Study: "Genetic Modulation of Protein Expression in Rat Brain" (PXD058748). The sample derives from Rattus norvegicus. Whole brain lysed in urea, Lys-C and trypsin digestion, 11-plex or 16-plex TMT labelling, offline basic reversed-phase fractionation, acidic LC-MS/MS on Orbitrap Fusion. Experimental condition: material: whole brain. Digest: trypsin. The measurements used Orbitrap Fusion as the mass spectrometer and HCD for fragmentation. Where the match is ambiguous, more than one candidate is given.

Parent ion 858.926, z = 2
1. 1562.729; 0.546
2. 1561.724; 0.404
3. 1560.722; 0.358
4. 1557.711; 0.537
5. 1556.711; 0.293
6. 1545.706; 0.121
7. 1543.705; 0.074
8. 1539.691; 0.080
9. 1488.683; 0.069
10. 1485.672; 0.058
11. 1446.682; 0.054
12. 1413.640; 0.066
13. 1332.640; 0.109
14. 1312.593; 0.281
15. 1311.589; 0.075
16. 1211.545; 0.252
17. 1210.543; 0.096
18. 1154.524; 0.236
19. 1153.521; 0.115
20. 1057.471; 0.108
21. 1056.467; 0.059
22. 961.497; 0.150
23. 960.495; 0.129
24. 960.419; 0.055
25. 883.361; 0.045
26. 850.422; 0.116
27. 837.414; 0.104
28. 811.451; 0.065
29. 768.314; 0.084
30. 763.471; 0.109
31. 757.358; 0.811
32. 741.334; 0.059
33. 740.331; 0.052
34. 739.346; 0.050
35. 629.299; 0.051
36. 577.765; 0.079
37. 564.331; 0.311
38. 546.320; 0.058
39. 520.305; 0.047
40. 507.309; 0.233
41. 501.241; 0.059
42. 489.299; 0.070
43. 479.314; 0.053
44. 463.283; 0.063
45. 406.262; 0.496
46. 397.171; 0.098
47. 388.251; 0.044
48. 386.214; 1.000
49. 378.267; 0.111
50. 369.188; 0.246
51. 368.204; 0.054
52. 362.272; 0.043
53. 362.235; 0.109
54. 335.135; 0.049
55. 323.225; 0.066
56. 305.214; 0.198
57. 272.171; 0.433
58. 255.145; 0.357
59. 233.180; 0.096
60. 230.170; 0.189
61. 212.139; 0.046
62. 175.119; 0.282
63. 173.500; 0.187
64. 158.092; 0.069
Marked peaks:
175.119	y1 +R
272.171	y2 +P
386.214	y3 +N
501.241	y4 +D
629.299	y5 +Q
757.358	y6 +Q
1056.467	y9 +PSD
1153.521	y10 +P
1210.543	y11 +G
1311.589	y12 +T
406.262	b1 +(+304.21)-T
507.309	b2 +T
564.331	b3 +G
960.495	b7
158.092	y1-NH3
255.145	y2-NH3
368.204	y3-H2O
369.188	y3-NH3
739.346	y6-H2O
740.331	y6-NH3
489.299	b2-H2O
546.320	b3-H2O
378.267	a1
479.314	a2
397.171	internal PPSD
305.214	cleaved tag
961.497	b7 M+1
Top candidate: (+304.21)-TTGPPSDQQDNPR
ID confidence: 99%
Modifications: a TMTpro tag on the N-terminus | Molecular formula: C64[13C]7H114N20[15N]2O27 | Monoisotopic mass: 1715.8399 Da | Share of listed intensity explained: 52% | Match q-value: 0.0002 | Neutral mass: 1715.837 Da